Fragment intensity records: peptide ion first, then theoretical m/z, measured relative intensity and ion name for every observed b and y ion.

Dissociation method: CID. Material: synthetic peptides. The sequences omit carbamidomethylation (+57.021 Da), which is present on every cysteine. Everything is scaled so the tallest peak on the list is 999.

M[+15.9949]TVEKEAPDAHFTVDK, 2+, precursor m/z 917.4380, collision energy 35
262.14	11	y2+
348.16	67	b3+
361.21	28	y3+
462.26	129	y4+
477.20	91	b4+
509.23	7	b9++
515.25	4	y9++
544.75	8	b10++
605.30	35	b5+
609.32	147	y5+
613.28	72	b11++
615.29	13	y11++
679.34	74	y12++
686.81	43	b12++
734.34	188	b6+
737.34	94	b13++
743.86	55	y13++
746.38	147	y6+
786.87	69	b14++
793.40	126	y14++
805.38	295	b7+
817.42	435	y7+
843.92	30	y15++
844.39	999	b15++
902.43	19	b8+
932.45	37	y8+
1017.46	324	b9+
1029.50	701	y9+
1088.49	64	b10+
1100.54	443	y10+
1225.55	99	b11+
1229.58	332	y11+
1357.67	173	y12+
1372.62	105	b12+
1473.67	23	b13+
1486.72	101	y13+
1572.74	35	b14+
1585.79	9	y14+
1687.76	8	b15+

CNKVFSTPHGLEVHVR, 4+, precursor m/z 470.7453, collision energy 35
137.75	7	y3+++
175.12	104	y1+
202.09	16	b3++
206.13	232	y3++
251.49	50	y6+++
255.66	712	y4++
274.19	256	y2+
275.08	125	b2+
316.18	133	y8+++
320.18	29	y5++
325.16	138	b5++
348.53	503	y9+++
376.72	102	y6++
376.85	102	b10+++
382.21	186	y10+++
403.18	85	b3+
405.24	386	y7++
411.22	316	y11+++
411.25	316	y3+
414.54	116	b11+++
419.20	69	b7++
457.56	999	b12+++
460.25	784	y12+++
467.73	2	b8++
473.76	92	y8++
493.27	66	y13+++
502.24	174	b4+
510.31	167	y4+
522.29	712	y9++
535.97	518	y14+++
536.26	518	b9++
536.26	518	b14+++
564.77	74	b10++
569.29	95	b15+++
572.81	97	y10++
573.98	143	y15+++
616.33	305	y11++
621.31	312	b11++
639.36	128	y5+
649.31	157	b5+
685.83	846	b12++
689.86	304	y12++
735.36	136	b13++
736.34	58	b6+
739.40	38	y13++
752.44	51	y6+
803.45	32	y14++
809.46	115	y7+
837.39	97	b7+
853.43	5	b15++
934.45	3	b8+
946.52	5	y8+
1043.57	7	y9+
1071.50	3	b9+

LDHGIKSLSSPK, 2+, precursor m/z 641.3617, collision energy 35
229.12	1	b2+
244.17	37	y2+
309.68	1	y6++
331.20	17	y3+
366.18	30	b3+
376.21	1	b7++
418.23	14	y4+
423.20	22	b4+
430.27	1	y8++
458.78	12	y9++
519.78	9	b10++
527.31	999	y10++
531.31	15	y5+
536.28	59	b5+
568.31	10	b11++
584.82	35	y11++
618.35	76	y6+
664.38	13	b6+
746.44	78	y7+
751.41	5	b7+
859.52	34	y8+
864.49	12	b8+
916.55	127	y9+
951.53	16	b9+
1038.56	44	b10+
1053.61	8	y10+
1135.61	2	b11+

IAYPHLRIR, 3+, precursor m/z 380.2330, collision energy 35
144.61	1	y2++
175.12	7	y1+
185.13	82	b2+
222.66	1	y3++
279.20	2	y4++
288.20	2	y2+
291.66	1	b5++
347.73	34	y5++
348.19	34	b3+
348.20	34	b6++
396.25	240	y6++
426.25	6	b7++
444.30	1	y3+
445.24	1	b4+
477.79	999	y7++
513.30	566	y8++
557.39	1	y4+
582.30	1	b5+
694.45	1	y5+
695.39	1	b6+
791.50	1	y6+
851.49	1	b7+

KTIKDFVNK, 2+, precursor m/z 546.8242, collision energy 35
230.15	62	b2+
236.17	4	b4++
254.15	3	y4++
261.16	303	y2+
343.23	97	b3+
360.22	80	y3+
367.22	12	b6++
375.71	62	y6++
416.75	20	b7++
432.25	54	y7++
471.33	222	b4+
473.77	286	b8++
482.78	999	y8++
507.29	949	y4+
586.36	242	b5+
622.32	479	y5+
733.42	119	b6+
750.41	475	y6+
832.49	458	b7+
863.50	615	y7+
946.54	576	b8+
964.55	981	y8+

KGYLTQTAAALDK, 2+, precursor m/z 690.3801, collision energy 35
262.14	334	y2+
345.20	4	y7++
346.19	4	b6++
349.19	64	b3+
375.22	244	y3+
409.22	14	y8++
432.23	43	b8++
446.26	289	y4+
462.27	296	b4+
467.75	27	b9++
503.27	37	b10++
516.29	28	y10++
517.30	251	y5+
559.81	16	b11++
563.32	122	b5+
588.34	224	y6+
597.82	10	y11++
626.33	46	y12++
689.38	1	y7+
691.38	4	b6+
792.43	100	b7+
817.44	290	y8+
863.46	205	b8+
918.49	999	y9+
934.50	329	b9+
1005.54	473	b10+
1031.57	337	y10+
1118.62	536	b11+
1194.64	197	y11+
1233.65	567	b12+
1251.66	759	y12+